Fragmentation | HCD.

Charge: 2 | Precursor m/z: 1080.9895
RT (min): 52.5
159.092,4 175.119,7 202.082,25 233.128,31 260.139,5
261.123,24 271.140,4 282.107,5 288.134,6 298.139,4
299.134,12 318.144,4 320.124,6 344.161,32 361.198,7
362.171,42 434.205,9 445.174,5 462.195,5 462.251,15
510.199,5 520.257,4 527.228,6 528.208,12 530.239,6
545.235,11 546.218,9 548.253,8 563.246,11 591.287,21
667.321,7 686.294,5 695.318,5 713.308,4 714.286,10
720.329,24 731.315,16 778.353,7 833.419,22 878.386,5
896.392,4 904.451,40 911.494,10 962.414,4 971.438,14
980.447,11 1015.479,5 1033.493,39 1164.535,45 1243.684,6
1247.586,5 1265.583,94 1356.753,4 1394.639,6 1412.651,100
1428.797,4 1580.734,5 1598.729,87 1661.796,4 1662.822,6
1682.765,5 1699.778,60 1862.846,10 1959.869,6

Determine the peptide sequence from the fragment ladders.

The precursor m/z of 1080.9895 at charge 2+ translates to a neutral mass of 2159.964 Da.

y series, read from the C-terminus, beginning at water plus a proton (19.018):
y1 175.119: +156.101 = R
y2 361.198: +186.079 = W
y3 462.251: +101.053 = T
y4 591.287: +129.036 = E
y5 720.329: +129.042 = E
y6 833.419: +113.090 = L/I
y7 904.451: +71.032 = A
y8 1033.493: +129.042 = E
y9 1164.535: +131.042 = M
y10 1265.583: +101.048 = T
y11 1412.651: +147.068 = F
y12 1598.729: +186.078 = W
y13 1699.778: +101.049 = T
y14 1862.846: +163.068 = Y
Beyond the last y ion, up to the whole peptide (MH+): 298.13 = an unassigned stretch

Start at 1.007 (a proton) and follow the b series from the N-terminus:
b2 202.082: +201.075 = tentatively N + S, order unknown
b3 299.134: +97.052 = P
b4 462.195: +163.061 = Y
b5 563.246: +101.051 = T
b7 896.392: +333.146 = tentatively F + W, order unknown

So far the sequence reads [201.075]PYTWFTMEALEETWR, with masses in place of the unread parts. L = Leu or Ile.

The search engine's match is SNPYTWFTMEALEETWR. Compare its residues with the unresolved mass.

SN accounts for the 201.075 gap (calc. 201.075).
The whole peptide comes to 2159.962 Da, against 2159.964 measured.

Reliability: high
Marked peaks: {"y11": 1412.651, "y10": 1265.583, "y12": 1598.729, "y13": 1699.778, "y9": 1164.535, "PYT internal": 362.171, "y7": 904.451, "y8": 1033.493, "PYT-H2O internal": 344.161, "PY-CO internal": 233.128, "b2": 202.082, "y5": 720.329, "PY internal": 261.123, "y6": 833.419, "y4": 591.287, "b6-H2O": 731.315, "y3": 462.251, "y15-H2O(2+)": 971.438, "b3": 299.134, "y15(2+)": 980.447, "b5-H2O": 545.235, "b5": 563.246, "y14": 1862.846, "a4": 434.205, "b5-NH3": 546.218, "PYTW internal": 548.253, "y2": 361.198, "y1": 175.119, "TW internal": 288.134, "y11-H2O": 1394.639, "y12-H2O": 1580.734, "PYTWF internal": 695.318, "b7-H2O": 878.386, "b4-NH3": 445.174, "y8-H2O": 1015.479, "b4": 462.195, "b3-NH3": 282.107, "TW-CO internal": 260.139, "y13-NH3": 1682.765, "Imm-W": 159.092, "a3": 271.140, "b7": 896.392}